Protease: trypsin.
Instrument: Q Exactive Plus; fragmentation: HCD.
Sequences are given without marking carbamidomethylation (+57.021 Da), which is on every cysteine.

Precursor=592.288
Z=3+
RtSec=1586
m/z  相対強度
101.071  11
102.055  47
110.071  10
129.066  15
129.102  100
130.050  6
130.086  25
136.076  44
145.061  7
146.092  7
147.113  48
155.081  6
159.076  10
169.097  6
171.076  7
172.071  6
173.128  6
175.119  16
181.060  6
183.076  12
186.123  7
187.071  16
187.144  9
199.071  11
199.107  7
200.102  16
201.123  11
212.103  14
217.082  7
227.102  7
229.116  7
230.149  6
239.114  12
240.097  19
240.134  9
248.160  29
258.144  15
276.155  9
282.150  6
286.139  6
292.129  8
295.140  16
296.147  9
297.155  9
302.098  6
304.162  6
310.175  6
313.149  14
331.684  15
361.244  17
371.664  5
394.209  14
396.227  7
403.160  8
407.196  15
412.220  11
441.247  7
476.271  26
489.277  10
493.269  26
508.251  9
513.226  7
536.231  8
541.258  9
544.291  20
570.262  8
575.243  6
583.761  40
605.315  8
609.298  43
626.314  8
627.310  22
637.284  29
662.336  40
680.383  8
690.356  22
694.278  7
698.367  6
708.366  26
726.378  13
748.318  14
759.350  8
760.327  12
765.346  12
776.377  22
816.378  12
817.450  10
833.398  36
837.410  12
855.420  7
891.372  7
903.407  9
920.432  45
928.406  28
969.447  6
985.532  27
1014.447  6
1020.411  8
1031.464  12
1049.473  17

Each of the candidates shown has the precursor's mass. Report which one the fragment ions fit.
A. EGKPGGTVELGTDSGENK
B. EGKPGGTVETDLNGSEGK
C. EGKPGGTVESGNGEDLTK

C, i.e. EGKPGGTVESGNGEDLTK. Totals of matched b and y ions: 8 for A, 8 for B and 15 for C.

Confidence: very high, 99%
Assigned peaks:
129.10  y1-H2O+
147.11  y1+
102.06  a1+
920.43  y9+
609.30  b7-H2O+
662.34  y6+
833.40  y8+
248.16  y2+
708.37  b8-H2O+
476.27  y4+
130.09  y1-NH3+
776.38  y7+
627.31  b7+
1049.47  y10+
361.24  y3+
187.07  b2+
258.14  int(GTV)
394.21  b4-H2O+
313.15  int(PGGT)
212.10  int(PGG)
726.38  b8+
816.38  y8-NH3+
1031.46  y10-H2O+
837.41  b9-H2O+
412.22  b4+
159.08  a2+
240.13  int(GTV-H2O)
541.26  int(PGGTVE)
297.16  b3-H2O+
903.41  y9-NH3+
508.25  b6-H2O+
605.32  y5+
759.35  y7-NH3+
855.42  b9+
230.15  y2-H2O+
302.10  int(GED)